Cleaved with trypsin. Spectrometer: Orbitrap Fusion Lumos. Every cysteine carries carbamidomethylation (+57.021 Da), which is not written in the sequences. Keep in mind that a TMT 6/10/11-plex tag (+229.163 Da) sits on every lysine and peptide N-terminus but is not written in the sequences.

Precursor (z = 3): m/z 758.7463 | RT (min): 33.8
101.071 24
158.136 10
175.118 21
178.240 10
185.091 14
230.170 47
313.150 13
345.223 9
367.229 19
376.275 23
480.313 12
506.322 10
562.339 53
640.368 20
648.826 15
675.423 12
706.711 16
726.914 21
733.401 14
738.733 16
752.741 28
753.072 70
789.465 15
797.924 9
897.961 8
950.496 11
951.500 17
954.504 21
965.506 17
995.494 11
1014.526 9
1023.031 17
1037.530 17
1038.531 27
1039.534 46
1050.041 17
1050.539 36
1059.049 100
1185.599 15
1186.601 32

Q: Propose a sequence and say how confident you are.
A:
1. HIAEEADRKYEEVAR (confidence 99%)

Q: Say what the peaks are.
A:
175.118: y1
230.170: cleaved tag
345.223: y3
367.229: b1
480.313: b2
640.368: y8(2+)
733.401: y10(2+)
752.741: precursor-H2O(3+)
753.072: precursor-NH3(3+)
797.924: y11(2+)
897.961: y13(2+)
954.504: y14(2+)
965.506: b12(2+)
995.494: b7

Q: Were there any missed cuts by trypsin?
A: The enzyme failed to cut after R8 and K9, giving a count of 2.

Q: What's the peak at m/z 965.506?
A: Peak m/z 965.506 -> b12(2+): the first 12 residues (HIAEEADRKYEE), charge 2+.

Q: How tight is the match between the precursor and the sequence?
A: That is an error of 0.0 ppm, since the calculated m/z is 758.7463.

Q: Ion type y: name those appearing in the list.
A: y1, y3, y8, y10, y11, y13 and y14.